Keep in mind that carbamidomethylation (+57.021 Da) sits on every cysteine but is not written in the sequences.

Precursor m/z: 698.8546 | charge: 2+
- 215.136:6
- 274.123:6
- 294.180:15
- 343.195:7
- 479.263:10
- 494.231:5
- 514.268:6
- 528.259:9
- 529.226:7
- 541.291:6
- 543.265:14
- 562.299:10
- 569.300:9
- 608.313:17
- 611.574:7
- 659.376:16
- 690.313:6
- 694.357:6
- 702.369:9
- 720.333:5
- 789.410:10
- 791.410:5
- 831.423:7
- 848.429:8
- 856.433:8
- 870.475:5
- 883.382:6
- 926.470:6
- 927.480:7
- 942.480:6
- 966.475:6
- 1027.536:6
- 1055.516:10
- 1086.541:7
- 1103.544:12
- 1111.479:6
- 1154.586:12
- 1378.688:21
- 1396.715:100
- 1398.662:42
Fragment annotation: 215.136 -> a2 | 294.180 -> y2 | 479.263 -> int(IVEH) | 528.259 -> y8 2+ | 541.291 -> y4-H2O | 543.265 -> b9-H2O 2+ | 608.313 -> b5 | 789.410 -> y6 | 926.470 -> y7 | 966.475 -> b8 | 1055.516 -> y8 | 1103.544 -> b9 | 1154.586 -> y9 | 1396.715 -> parent
Plausible peptides:
1. EIVEHMVQHFK: 0.99
Mods: none
Calculated mass: 1395.6969 Da
Mass error: -1.6 ppm
Matched intensity: 50%
Taxon: Homo sapiens
Measured neutral mass: 1395.695 Da
Stretches of unproven order: E1-I2, M6-Q8, F10-K11

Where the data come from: The sample originates from Homo sapiens. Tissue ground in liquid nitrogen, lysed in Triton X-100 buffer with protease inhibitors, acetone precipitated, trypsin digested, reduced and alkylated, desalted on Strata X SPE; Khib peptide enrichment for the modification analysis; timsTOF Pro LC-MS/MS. Protein cleavage by trypsin. The data come from timsTOF Pro. Note that fragments of known charge are reported as if singly charged.